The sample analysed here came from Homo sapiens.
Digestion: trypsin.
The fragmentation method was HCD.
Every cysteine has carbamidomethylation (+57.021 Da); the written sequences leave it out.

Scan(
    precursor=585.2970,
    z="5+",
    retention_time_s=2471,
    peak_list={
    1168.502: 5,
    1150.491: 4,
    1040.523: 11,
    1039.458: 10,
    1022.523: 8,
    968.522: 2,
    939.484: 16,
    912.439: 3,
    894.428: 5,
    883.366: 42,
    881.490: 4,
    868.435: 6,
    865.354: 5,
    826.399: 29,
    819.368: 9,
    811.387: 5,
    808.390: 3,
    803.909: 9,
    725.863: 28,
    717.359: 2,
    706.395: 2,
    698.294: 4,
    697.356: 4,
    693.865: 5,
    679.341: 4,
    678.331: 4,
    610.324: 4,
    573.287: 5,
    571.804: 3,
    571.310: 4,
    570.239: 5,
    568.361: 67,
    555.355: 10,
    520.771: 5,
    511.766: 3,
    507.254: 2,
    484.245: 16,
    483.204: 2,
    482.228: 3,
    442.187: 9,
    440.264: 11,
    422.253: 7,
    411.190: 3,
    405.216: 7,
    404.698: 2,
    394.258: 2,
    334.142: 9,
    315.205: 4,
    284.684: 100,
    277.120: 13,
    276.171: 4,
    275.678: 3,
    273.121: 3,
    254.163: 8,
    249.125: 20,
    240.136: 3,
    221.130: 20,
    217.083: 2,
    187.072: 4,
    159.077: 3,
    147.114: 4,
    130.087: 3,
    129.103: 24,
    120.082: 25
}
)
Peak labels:
| m/z | ion |
|---|---|
| 147.114 | y1 +K |
| 315.205 | y3 +PA |
| 568.361 | y5 +PR |
| 284.684 | y5++ |
| 881.490 | y8 +PTD |
| 968.522 | y9 +S |
| 725.863 | y13++ |
| 484.245 | y13+++ |
| 803.909 | y15++ +GV |
| 868.435 | y16++ +E |
| 610.324 | b6 |
| 697.356 | b7 +S |
| 826.399 | b8 +E |
| 939.484 | b9 +L |
| 520.771 | b10++ +T |
| 129.103 | y1-H2O |
| 130.087 | y1-NH3 |
| 276.171 | y5-NH3++ |
| 693.865 | y13-CH4SO++ |
| 679.341 | b7-H2O |
| 808.390 | b8-H2O |
| 404.698 | b8-H2O++ |
| 1022.523 | b10-H2O |
| 511.766 | b10-H2O++ |
| 678.331 | b13-H2O++ |
| 159.077 | int AS |
| 187.072 | int EG |
| 217.083 | int SE |
| 221.130 | int TF-CO |
| 249.125 | int TF |
| 254.163 | int PR |
| 277.120 | int FE |
| 334.142 | int FEG |
| 411.190 | int PPSE |
| 422.253 | int PRPA |
| 482.228 | int PPSEA |
| 483.204 | int PM(ox)TH |
| 570.239 | int PM(ox)THS |
| 120.082 | F immonium |
Plausible peptides:
  KPPSEASELTFEGVPM(ox)THSPTDPRPAK	99%
Modified residues: oxidation on M16; Chemical formula: C127H200N34O43S; Intensity explained: 74%; From protein: Myosin light chain kinase 2, skeletal/cardiac muscle (MYLK2, Q9H1R3); Organism: Homo sapiens; Observed mass: 2921.449 Da